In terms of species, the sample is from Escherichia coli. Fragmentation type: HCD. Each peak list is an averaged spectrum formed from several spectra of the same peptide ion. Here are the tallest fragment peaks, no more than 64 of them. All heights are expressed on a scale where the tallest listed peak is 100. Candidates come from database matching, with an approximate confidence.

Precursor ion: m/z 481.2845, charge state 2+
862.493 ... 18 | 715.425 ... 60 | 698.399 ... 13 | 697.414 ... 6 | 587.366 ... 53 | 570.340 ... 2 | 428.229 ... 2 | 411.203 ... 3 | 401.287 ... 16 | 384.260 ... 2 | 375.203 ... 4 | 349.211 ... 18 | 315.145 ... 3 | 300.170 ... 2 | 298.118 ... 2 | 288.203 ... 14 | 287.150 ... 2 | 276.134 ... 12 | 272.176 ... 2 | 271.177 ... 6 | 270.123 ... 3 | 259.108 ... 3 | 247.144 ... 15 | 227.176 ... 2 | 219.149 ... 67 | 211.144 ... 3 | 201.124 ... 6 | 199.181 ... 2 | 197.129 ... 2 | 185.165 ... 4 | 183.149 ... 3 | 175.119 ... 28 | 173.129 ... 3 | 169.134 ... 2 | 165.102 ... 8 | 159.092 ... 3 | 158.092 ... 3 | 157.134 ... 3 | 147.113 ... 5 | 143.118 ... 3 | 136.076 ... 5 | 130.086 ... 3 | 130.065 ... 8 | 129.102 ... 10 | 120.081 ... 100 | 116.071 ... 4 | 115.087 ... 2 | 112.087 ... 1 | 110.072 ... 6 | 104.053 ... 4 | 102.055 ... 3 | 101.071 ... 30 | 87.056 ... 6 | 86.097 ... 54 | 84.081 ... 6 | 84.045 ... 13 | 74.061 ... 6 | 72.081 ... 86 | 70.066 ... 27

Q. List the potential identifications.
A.
- VFQWLLR, 0.99

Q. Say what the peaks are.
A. 72.081: imm. V; 84.045: imm. Q-17; 86.097: imm. L/I; 101.071: imm. Q; 112.087: imm. R-17; 120.081: imm. F; 158.092: y1-17; 159.092: imm. W; 175.119: y1; 199.181: internal LL-28; 219.149: a2; 227.176: internal LL; 247.144: b2; 271.177: y2-17; 272.176: internal WL-28; 276.134: internal FQ; 287.150: internal QW-28; 288.203: y2; 300.170: internal WL; 315.145: internal QW; 375.203: b3; 384.260: y3-17; 401.287: y3; 428.229: internal QWL; 570.340: y4-17; 587.366: y4; 698.399: y5-17; 715.425: y5; 862.493: y6

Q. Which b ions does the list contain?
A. b2 and b3.